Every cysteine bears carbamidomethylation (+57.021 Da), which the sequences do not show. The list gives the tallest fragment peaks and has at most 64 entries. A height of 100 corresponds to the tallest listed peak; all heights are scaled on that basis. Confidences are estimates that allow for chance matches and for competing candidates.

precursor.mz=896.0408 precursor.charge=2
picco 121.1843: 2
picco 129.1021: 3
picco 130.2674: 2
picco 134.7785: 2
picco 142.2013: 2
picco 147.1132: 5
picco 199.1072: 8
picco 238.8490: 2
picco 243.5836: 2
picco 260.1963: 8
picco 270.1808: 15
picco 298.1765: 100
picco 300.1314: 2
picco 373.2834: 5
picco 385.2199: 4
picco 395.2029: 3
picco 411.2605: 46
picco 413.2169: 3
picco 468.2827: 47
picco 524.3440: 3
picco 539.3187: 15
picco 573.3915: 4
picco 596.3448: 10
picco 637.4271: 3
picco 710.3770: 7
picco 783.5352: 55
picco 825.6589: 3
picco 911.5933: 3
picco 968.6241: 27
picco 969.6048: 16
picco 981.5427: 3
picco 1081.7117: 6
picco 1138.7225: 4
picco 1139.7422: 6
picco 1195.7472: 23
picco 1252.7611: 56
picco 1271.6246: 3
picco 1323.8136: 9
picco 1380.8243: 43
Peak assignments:
- 298.1765: b3
- 1252.7611: y13
- 783.5352: y7
- 468.2827: b5
- 411.2605: b4
- 1380.8243: y15
- 968.6241: y9
- 1195.7472: y12
- 539.3187: b6
- 270.1808: a3
- 596.3448: b7
- 1323.8136: y14
- 199.1072: b2
- 260.1963: y2
- 710.3770: b9
- 1081.7117: y10
- 373.2834: y3
- 147.1132: y1
- 573.3915: y5
- 1138.7225: y11
- 911.5933: y8
- 637.4271: int. PLSLLL
- 524.3440: int. PLSLL
- 129.1021: y1-H2O
Peptide call: [+27.9949]-VAVLGAGGGIGQPLSLLLK, probability 90%
Mods: formylation on the N-terminus; Protein match: Malate dehydrogenase (LOC113495992, A0A7E5VRR1); Species: Trichoplusia ni; Measured neutral mass: 1790.067 Da; Residues the ladder does not order: V1-A2, P13-L14, S15-L16

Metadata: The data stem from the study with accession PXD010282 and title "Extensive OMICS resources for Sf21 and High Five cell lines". Organisms in this study: Spodoptera frugiperda and Trichoplusia ni. Digested with trypsin. Fragment peaks have been charge-reduced to 1+ wherever their charge could be determined.